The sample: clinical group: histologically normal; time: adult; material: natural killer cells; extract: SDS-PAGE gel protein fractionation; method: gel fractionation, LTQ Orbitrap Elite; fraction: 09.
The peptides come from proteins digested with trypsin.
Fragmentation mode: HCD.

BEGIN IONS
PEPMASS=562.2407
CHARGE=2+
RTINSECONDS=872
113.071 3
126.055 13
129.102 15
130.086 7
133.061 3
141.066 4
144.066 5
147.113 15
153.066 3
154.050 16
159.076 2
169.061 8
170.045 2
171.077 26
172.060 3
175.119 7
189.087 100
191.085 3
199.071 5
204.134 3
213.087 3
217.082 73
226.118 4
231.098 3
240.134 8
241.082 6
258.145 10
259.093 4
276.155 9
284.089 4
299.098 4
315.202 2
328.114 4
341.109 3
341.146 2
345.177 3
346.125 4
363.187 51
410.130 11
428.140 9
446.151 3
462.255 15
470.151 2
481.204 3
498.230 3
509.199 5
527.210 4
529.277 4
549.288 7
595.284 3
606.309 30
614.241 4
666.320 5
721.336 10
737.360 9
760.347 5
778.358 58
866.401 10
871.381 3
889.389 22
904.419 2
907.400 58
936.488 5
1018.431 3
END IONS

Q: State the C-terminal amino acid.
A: Residue: lysine (K).

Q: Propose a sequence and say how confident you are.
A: SEEGN[+0.9840]GSVSEK
Est. probability: 0.99

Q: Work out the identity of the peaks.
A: y1-H2O = 129.102 | y1-NH3 = 130.086 | y1 = 147.113 | a2 = 189.087 | b2-H2O = 199.071 | b2 = 217.082 | int. EE-CO = 231.098 | int. EE-H2O = 241.082 | y2-H2O = 258.145 | int. EE = 259.093 | y2 = 276.155 | b3-H2O = 328.114 | y3-H2O = 345.177 | b3 = 346.125 | y3 = 363.187 | y4 = 462.255 | y5 = 549.288 | y6 = 606.309 | y7 = 721.336 | y8-H2O = 760.347 | y8 = 778.358 | y9-H2O = 889.389 | y9 = 907.400 | y10-H2O = 1018.431

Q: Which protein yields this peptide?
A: Phosphatase and actin regulator 2 (PHACTR2, O75167), residues 118 to 128.